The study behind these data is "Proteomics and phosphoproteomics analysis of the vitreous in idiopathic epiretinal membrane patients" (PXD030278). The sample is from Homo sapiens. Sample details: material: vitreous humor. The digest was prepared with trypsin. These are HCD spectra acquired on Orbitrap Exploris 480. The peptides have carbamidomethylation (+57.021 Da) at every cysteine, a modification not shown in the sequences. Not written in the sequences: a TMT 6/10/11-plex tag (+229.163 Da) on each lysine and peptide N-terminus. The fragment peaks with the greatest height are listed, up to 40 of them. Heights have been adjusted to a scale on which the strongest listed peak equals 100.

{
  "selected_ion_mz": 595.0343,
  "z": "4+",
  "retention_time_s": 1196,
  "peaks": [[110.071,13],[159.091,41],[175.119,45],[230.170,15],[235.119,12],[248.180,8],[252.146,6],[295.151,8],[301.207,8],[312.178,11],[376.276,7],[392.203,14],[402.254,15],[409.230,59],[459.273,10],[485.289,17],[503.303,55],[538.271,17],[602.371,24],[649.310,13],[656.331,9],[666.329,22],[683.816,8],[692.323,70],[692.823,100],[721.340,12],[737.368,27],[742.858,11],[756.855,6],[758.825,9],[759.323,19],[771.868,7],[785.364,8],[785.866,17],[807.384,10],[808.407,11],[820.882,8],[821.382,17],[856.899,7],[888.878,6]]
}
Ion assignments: y1 +R (175.119), y2 +H (312.178), y3 +P (409.230), y4 +E (538.271), y5 +Q (666.329), y6 +A (737.368), y7 +A (808.407), y12^2+ (758.825), b1 +A (301.207), b2 +T (402.254), b3 +T (503.303), b4 +V (602.371), y2-NH3 (295.151), y3-NH3 (392.203), y5-NH3 (649.310), b3-H2O (485.289), internal-PH (235.119), H immonium (110.071), W immonium (159.091), whole tag (230.170)
Candidate: ATTVTGTPCQDWAAQEPHR with a sodium ion in place of a proton (+21.982 Da) (unlocalised) (prob. 0.90)
Protein match: Plasminogen (PLG, P00747)
Location: 494-512
Precursor neutral mass: 2376.108 Da